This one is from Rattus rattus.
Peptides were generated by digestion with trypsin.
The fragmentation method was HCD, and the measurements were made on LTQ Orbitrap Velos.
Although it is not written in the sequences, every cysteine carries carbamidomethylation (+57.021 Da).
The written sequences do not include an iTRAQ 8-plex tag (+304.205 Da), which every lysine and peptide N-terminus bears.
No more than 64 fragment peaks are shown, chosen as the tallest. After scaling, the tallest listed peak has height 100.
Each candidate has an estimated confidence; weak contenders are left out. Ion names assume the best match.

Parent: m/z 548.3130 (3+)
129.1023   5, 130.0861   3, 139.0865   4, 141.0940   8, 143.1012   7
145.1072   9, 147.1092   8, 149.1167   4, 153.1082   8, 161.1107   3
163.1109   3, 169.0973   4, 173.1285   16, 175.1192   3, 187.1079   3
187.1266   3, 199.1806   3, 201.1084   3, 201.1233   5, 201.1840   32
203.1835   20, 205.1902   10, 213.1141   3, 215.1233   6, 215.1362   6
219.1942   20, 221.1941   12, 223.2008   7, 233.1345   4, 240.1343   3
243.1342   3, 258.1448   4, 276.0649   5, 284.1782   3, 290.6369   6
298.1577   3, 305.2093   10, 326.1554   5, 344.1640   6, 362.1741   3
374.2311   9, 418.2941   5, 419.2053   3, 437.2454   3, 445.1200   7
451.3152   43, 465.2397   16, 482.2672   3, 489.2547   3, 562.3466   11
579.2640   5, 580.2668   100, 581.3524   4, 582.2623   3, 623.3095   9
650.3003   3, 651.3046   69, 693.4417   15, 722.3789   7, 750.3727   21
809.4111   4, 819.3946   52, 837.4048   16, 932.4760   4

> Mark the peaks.
- int VS-H2O, 169.0973
- int SI-CO, 173.1285
- int VS, 187.1079
- int SI, 201.1233
- int LE-CO, 215.1362
- int AVS-H2O, 240.1343
- int LE, 243.1342
- int AVS, 258.1448
- cleaved tag, 305.2093
- a1, 437.2454
- y1, 451.3152
- b1, 465.2397
- y2-H2O, 562.3466
- b2, 580.2668
- a3, 623.3095
- b3, 651.3046
- y3, 693.4417
- a4, 722.3789
- b4, 750.3727
- a5, 809.4111
- b5-H2O, 819.3946
- b5, 837.4048
- b6-H2O, 932.4760

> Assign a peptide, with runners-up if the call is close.
CDAVSILEK
Estimated confidence: almost certain

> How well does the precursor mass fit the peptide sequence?
The mass error is -3.0 ppm, as the calculated m/z is 548.3146.